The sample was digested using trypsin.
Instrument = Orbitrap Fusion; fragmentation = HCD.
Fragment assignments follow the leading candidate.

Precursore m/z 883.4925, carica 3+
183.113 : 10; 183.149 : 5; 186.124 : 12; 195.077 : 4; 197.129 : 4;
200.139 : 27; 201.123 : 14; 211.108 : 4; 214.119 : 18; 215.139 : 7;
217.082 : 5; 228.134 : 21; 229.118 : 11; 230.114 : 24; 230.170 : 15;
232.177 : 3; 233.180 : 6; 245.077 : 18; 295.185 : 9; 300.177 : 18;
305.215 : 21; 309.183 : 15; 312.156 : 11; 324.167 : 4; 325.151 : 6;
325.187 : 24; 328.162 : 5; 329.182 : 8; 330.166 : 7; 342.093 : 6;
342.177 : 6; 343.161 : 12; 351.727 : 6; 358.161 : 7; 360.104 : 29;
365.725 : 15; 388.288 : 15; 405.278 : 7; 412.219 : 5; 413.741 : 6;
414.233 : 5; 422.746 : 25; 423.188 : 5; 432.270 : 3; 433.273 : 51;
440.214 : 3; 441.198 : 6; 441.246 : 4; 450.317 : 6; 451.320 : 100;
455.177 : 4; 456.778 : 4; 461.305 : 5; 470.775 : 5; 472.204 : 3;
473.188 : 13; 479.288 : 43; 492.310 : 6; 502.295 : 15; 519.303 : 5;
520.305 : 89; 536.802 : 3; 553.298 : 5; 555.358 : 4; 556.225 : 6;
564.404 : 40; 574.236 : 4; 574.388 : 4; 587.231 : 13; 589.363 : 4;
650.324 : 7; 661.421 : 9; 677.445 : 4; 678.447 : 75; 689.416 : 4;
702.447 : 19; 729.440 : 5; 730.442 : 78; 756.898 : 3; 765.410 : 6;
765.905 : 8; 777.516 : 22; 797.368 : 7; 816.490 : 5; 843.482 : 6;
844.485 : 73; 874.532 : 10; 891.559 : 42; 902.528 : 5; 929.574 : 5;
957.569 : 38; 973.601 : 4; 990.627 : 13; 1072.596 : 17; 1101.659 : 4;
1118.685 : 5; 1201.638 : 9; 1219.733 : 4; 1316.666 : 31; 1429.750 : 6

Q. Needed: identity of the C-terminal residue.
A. K, lysine.

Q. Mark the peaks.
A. [(451.32, "y1"), (564.40, "y2"), (678.45, "y3"), (777.52, "y4"), (891.56, "y5"), (990.63, "y6"), (1118.69, "y7"), (1219.73, "y8"), (433.27, "b1"), (520.31, "b2"), (730.44, "b4"), (844.49, "b5"), (957.57, "b6"), (1072.60, "b7"), (1201.64, "b8"), (1316.67, "b9"), (1429.75, "b10"), (661.42, "y3-NH3"), (874.53, "y5-NH3"), (973.60, "y6-NH3"), (1101.66, "y7-NH3"), (502.30, "b2-H2O"), (405.28, "a1"), (492.31, "a2"), (589.36, "a3"), (702.45, "a4"), (816.49, "a5"), (929.57, "a6"), (186.12, "VN-CO internal"), (197.13, "LT-H2O internal"), (200.14, "IN-CO internal"), (201.12, "ID-CO internal"), (214.12, "VN internal"), (215.14, "LT internal"), (217.08, "DE-CO internal"), (228.13, "IN internal"), (229.12, "ID internal"), (230.11, "TQ internal"), (245.08, "DE internal"), (312.16, "DLT-H2O internal"), (325.19, "PIN internal"), (328.16, "NVN internal"), (329.18, "TQV internal"), (330.17, "DLT internal"), (342.09, "DED-H2O internal"), (342.18, "QVN internal"), (343.16, "NID internal"), (358.16, "IDE internal"), (360.10, "DED internal"), (412.22, "SPIN internal"), (441.25, "QVNV internal"), (472.20, "NIDE internal"), (473.19, "IDED internal"), (553.30, "PINID internal"), (305.22, "cleaved tag")]

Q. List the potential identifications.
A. [TMTpro]-QSPINIDEDLTQVNVNLK[TMTpro] (0.99)

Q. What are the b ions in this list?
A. b1, b2, b4, b5, b6, b7, b8, b9 and b10.

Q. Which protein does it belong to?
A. Receptor-type tyrosine-protein phosphatase zeta (Ptprz1, Q62656), residues 61 to 78.